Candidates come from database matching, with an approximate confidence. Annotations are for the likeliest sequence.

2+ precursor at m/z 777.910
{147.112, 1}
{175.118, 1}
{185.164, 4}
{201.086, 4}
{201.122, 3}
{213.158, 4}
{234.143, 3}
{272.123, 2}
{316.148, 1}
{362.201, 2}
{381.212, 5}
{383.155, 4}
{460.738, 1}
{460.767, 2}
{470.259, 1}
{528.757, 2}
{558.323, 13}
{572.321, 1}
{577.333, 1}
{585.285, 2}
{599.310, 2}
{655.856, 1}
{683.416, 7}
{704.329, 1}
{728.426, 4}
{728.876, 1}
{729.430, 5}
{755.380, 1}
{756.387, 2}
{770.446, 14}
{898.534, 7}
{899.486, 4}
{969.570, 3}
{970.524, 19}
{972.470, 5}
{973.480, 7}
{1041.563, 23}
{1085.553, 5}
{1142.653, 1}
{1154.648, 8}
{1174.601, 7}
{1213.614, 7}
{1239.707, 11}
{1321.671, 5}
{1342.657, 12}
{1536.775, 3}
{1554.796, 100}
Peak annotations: y1 175.118; y6 683.416; y7 770.446; y8 899.486; y9 970.524; y10 1041.563; y11 1154.648; b2 201.086; b3 272.123; b6 585.285; b4-H2O 383.155; parent 1554.796
Top hit: EAAELAAESPQGILR (very strong)
Formula: C66H111N19O24
Intensity explained: 58%
Precursor neutral mass: 1553.805 Da

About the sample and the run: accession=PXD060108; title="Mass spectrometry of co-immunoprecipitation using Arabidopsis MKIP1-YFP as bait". Sample origin: Arabidopsis thaliana. Recorded for this sample: strain: Col-0; extract: anti-YFP co-immunoprecipitate. The enzyme used for digestion was trypsin. MS instrument: Q Exactive. Peaks come from MaxQuant's processed lists, in which most multiply charged fragments are given as 1+.